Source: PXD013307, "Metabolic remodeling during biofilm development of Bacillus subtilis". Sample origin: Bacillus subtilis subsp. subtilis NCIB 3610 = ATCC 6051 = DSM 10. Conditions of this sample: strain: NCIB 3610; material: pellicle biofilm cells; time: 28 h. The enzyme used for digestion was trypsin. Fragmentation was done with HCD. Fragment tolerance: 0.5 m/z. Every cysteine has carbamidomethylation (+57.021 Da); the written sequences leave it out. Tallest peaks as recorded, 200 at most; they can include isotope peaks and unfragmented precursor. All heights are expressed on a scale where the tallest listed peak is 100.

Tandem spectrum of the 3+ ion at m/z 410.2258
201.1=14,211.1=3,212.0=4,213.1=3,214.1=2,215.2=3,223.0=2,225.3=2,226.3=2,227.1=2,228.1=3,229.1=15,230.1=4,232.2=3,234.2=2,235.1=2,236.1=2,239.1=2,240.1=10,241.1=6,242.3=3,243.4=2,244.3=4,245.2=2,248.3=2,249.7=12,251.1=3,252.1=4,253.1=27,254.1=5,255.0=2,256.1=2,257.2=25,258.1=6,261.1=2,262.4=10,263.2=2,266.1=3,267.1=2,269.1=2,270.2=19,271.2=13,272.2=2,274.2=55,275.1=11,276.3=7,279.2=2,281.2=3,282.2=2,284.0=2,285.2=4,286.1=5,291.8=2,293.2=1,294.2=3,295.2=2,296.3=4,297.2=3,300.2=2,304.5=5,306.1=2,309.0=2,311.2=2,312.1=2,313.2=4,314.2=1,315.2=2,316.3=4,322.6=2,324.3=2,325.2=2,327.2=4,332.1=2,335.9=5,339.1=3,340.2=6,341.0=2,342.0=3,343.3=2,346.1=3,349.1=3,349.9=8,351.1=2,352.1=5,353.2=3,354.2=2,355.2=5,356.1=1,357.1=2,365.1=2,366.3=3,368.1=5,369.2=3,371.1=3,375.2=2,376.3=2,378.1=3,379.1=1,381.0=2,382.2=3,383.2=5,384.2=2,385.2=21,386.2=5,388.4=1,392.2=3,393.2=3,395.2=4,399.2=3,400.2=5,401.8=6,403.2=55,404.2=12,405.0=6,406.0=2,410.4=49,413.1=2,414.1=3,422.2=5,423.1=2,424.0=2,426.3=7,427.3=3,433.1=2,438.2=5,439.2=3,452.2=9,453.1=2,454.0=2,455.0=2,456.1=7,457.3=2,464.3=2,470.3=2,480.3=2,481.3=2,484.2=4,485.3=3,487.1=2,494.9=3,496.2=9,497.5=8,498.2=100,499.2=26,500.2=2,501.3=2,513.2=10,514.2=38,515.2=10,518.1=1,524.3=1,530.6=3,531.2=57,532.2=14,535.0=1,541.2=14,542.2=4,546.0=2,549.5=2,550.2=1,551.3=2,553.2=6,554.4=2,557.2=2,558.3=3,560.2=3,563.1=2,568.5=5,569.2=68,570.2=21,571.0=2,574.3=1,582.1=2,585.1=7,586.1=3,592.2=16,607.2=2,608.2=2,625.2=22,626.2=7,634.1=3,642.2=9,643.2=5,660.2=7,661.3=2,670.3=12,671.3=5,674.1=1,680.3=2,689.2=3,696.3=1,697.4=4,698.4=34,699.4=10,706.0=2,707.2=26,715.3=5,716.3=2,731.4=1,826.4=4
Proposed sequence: LRIDAEQEVR
Confidence: 0.99
Modified residues: none; Theoretical neutral mass: 1227.6571 Da; Intensity explained: 42%; Source protein: Ribonuclease Y (rny, O31774); Location: 69-78; Observed mass: 1227.656 Da
Annotated peaks: 249.7 = b4²⁺, 253.1 = b2-NH3, 270.2 = b2, 274.2 = y2, 349.9 = b6²⁺, 383.2 = b3, 385.2 = y3-H2O, 403.2 = y3, 404.2 = y3 M+1, 498.2 = b4, 499.2 = b4 M+1, 513.2 = y4-H2O, 531.2 = y4, 532.2 = y4 M+1, 569.2 = b5, 570.2 = b5 M+1, 642.2 = y5-H2O, 698.4 = b6, 699.4 = b6 M+1, 826.4 = b7